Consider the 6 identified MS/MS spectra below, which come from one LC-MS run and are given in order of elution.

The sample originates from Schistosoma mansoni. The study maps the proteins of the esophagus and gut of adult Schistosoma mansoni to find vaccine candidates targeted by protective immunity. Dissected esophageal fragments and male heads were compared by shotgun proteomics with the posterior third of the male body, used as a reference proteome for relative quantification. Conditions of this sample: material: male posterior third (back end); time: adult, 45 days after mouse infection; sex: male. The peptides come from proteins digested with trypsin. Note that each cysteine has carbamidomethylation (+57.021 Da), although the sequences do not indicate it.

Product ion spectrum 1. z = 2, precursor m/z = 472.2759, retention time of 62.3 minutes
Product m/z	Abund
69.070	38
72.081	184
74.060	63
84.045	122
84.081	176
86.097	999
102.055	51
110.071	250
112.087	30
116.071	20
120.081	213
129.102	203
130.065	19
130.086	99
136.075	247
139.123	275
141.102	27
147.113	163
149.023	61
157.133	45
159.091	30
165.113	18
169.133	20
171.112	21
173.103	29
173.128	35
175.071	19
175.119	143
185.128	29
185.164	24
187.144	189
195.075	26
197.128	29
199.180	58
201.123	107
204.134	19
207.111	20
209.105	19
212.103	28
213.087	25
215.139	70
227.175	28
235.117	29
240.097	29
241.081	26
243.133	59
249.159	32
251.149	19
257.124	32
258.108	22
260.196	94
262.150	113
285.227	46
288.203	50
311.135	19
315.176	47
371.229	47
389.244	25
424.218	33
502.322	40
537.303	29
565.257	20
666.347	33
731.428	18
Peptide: QEALLEIK 99%
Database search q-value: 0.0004
Annotation:
imm(E-H2O)	84.045
imm(K-NH3)	84.081
imm(L/I)	86.097
imm(E)	102.055
y1-H2O+	129.102
y1-NH3+	130.086
y1+	147.113
b2-H2O+	240.097
b2-NH3+	241.081
b2+	258.108
y2+	260.196
b3-H2O+	311.135
y3-H2O+	371.229
b4-H2O+	424.218
y4+	502.322
b5-H2O+	537.303
b6-H2O+	666.347

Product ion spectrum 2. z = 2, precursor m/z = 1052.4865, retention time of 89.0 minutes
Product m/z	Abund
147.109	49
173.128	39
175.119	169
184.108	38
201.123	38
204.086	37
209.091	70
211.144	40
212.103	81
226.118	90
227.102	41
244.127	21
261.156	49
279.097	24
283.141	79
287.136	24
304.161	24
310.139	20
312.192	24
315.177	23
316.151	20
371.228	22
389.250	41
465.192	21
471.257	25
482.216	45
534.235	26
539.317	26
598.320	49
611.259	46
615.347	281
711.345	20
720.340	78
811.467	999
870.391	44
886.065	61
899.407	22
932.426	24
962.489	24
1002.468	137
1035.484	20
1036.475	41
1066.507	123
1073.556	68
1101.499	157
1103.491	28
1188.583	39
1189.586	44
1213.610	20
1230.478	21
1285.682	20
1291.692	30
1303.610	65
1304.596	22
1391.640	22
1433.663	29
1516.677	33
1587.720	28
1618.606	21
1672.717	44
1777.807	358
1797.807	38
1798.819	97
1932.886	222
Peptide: NKPNAM[+15.9949]EDDFDPVPEITR 90%
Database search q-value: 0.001
Annotation:
y1+	175.119
b2-NH3+	226.118
int PNA	283.141
y3+	389.250
y5-NH3+	598.320
y5+	615.347
y7+	811.467
y9+	1073.556
y10+	1188.583
y10+ isotope	1189.586
y11+	1303.610

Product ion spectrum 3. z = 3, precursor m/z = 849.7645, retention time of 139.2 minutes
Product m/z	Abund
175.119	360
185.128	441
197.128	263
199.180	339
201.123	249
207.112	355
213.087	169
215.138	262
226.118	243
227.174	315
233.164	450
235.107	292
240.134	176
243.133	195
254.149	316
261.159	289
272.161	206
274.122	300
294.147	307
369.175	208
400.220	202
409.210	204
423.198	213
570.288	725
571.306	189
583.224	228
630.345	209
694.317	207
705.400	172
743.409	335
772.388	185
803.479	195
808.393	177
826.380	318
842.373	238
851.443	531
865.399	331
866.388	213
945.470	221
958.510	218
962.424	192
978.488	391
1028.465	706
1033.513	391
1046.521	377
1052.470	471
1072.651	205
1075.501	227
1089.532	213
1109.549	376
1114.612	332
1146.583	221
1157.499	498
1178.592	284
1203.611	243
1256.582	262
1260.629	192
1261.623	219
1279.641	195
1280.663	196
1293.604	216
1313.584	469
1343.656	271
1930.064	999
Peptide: KVGDPFVSDTIQGPQIDNVQFDK 90%
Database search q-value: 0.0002
Annotation:
b5-H2O++	240.134
b4+	400.220
y3+	409.210
b11-H2O++	571.306
b7+	743.409
y7+	865.399
b9+	945.470
y8+	978.488
b10+	1046.521
y9-NH3+	1089.532
y10+	1203.611
y11+	1260.629
y11+ isotope	1261.623

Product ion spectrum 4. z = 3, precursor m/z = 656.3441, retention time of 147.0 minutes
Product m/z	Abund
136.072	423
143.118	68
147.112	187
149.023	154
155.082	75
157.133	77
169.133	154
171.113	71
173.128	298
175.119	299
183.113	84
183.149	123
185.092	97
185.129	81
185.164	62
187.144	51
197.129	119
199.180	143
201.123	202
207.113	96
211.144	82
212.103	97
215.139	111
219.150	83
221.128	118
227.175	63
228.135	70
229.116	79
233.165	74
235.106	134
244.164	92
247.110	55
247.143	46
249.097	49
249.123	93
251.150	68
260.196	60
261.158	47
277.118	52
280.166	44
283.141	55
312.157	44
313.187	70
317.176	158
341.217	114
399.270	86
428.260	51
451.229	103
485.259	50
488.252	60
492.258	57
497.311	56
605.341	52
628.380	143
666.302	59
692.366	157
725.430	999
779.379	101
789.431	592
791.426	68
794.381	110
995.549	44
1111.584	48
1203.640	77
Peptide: YAICSAIAATGVPSLVM[+15.9949]AR 90%
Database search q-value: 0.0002
Annotation:
y1+	175.119
a2+	207.113
b2+	235.106
y4-CH4SO+	428.260
y4+	492.258
y5+	605.341
y6-CH4SO+	628.380
b6+	666.302
y6+	692.366
y7-CH4SO+	725.430
b7+	779.379
y7+	789.431

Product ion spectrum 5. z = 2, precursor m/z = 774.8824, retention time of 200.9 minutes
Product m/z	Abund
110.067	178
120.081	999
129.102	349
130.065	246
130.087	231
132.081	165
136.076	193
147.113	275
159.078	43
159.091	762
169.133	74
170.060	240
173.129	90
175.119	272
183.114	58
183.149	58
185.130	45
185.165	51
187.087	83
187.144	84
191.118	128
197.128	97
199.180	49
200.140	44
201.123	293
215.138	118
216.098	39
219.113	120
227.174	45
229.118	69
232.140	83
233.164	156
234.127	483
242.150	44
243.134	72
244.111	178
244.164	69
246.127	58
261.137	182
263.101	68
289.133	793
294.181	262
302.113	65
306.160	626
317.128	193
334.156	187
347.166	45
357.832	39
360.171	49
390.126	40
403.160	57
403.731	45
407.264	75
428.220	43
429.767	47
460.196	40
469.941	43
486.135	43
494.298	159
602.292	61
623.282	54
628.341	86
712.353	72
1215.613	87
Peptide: WFATTDWFSIFK 90%
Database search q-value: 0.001
Annotation:
imm(F)	120.081
y1-H2O+	129.102
y1-NH3+	130.087
y1+	147.113
imm(W)	159.091
y2+	294.181
a2+	306.160
b2+	334.156
int TDW	403.160
y3+	407.264
y4+	494.298
y10+	1215.613

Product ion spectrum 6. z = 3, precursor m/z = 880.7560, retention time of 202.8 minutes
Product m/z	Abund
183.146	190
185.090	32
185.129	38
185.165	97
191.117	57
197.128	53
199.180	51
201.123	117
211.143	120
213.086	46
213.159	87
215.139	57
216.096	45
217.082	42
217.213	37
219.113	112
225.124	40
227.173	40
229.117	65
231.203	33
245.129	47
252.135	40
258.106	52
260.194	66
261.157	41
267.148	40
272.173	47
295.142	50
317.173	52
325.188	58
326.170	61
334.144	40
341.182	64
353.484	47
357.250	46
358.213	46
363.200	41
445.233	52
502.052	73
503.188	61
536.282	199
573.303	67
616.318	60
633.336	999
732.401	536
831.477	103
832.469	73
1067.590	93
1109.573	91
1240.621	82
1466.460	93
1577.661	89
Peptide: AFYPLLSTDMFNMDYVVPPTYR 90%
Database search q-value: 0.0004
Annotation:
a2+	191.117
int VP	197.128
int LS	201.123
int PL	211.143
int TD	217.082
b2+	219.113
y5++	317.173
y4+	536.282
y5-NH3+	616.318
y5+	633.336
y6+	732.401
y7+	831.477
y9+	1109.573
y10+	1240.621